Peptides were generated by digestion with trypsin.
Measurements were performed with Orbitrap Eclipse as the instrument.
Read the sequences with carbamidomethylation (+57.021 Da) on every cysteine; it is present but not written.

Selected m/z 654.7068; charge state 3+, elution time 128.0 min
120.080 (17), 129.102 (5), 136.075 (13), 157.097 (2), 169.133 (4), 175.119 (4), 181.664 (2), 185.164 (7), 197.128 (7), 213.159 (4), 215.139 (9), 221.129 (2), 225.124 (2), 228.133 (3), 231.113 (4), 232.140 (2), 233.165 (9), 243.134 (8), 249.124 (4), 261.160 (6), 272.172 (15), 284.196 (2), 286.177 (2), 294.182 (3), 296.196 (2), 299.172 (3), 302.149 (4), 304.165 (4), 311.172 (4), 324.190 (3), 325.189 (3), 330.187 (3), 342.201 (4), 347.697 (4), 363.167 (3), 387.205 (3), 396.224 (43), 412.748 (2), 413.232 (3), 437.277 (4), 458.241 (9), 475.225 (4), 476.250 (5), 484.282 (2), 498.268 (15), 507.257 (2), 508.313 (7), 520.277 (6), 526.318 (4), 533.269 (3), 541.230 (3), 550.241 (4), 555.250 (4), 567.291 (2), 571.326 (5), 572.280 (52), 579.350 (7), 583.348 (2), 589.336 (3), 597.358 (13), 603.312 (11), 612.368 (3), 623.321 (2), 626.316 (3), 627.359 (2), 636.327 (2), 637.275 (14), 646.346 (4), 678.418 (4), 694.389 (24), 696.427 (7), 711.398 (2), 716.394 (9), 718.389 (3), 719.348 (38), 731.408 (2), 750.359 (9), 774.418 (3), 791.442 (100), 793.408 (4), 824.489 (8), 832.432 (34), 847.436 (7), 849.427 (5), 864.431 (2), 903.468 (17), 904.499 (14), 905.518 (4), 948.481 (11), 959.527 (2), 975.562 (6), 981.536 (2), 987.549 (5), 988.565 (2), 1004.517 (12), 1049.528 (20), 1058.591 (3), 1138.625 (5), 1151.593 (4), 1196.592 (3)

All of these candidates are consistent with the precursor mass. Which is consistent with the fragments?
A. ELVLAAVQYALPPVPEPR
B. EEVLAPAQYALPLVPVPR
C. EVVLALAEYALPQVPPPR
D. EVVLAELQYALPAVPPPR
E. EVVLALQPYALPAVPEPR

A: ELVLAAVQYALPPVPEPR.

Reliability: 99%
Annotated peaks:
| m/z | ion |
|---|---|
| 136.075 | imm Y |
| 169.133 | int(PV-CO) |
| 175.119 | y1 |
| 185.164 | int(LV-CO) |
| 197.128 | int(PV) |
| 213.159 | int(LV) |
| 215.139 | a2 |
| 225.124 | b2-H2O |
| 228.133 | int(VQ) |
| 243.134 | b2 |
| 272.172 | y2 |
| 284.196 | int(VLA) |
| 294.182 | int(PPV) |
| 299.172 | y5^2+ |
| 324.190 | b3-H2O |
| 342.201 | b3 |
| 347.697 | y6^2+ |
| 363.167 | int(QYA) |
| 396.224 | y7^2+ |
| 437.277 | b4-H2O |
| 476.250 | int(QYAL) |
| 498.268 | y4 |
| 508.313 | b5-H2O |
| 520.277 | int(PPVPE) |
| 526.318 | b5 |
| 579.350 | b6-H2O |
| 597.358 | b6 |
| 678.418 | b7-H2O |
| 694.389 | y6 |
| 696.427 | b7 |
| 774.418 | y7-NH3 |
| 791.442 | y7 |
| 824.489 | b8 |
| 975.562 | y9 |
| 987.549 | b9 |
| 1058.591 | b10 |
| 1138.625 | y10 |
Probably mixed in: LFTTMLGELER, 2+, precursor 655.35. Ions: b2 261.160, y5 603.312, y6 716.394, y7 847.436, y8 948.481, y9 1049.528, y10 1196.592